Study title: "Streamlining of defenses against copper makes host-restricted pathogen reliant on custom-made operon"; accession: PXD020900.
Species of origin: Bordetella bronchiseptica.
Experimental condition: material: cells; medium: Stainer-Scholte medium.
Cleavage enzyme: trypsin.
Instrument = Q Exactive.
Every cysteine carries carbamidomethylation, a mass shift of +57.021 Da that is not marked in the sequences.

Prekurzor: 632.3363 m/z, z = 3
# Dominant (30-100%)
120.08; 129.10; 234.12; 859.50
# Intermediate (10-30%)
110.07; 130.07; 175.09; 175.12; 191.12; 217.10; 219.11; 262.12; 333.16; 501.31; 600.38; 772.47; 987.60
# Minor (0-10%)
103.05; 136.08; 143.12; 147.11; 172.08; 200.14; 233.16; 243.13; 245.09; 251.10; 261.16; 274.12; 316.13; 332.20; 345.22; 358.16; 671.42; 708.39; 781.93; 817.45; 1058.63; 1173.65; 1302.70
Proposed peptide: NFAFLEDAKSTAVGVGIR (99%)
Modifications: none | Chemical formula: C85H135N23O26 | Share of listed intensity explained: 77% | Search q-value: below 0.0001
Ions assigned: y1 at 175.12, y3 at 345.22, y5 at 501.31, y6 at 600.38, y7 at 671.42, y8 at 772.47, y9 at 859.50, y10 at 987.60, y11 at 1058.63, y12 at 1173.65, y13 at 1302.70, y14++ at 708.39, y15++ at 781.93, y16++ at 817.45, b2 at 262.12, b3 at 333.16, b2-NH3 at 245.09, b3-NH3 at 316.13, a2 at 234.12, FA-CO internal at 191.12, AK internal at 200.14, FA internal at 219.11, FL-CO internal at 233.16, LE internal at 243.13, FL internal at 261.16, AFL internal at 332.20, LED internal at 358.16, immonium F at 120.08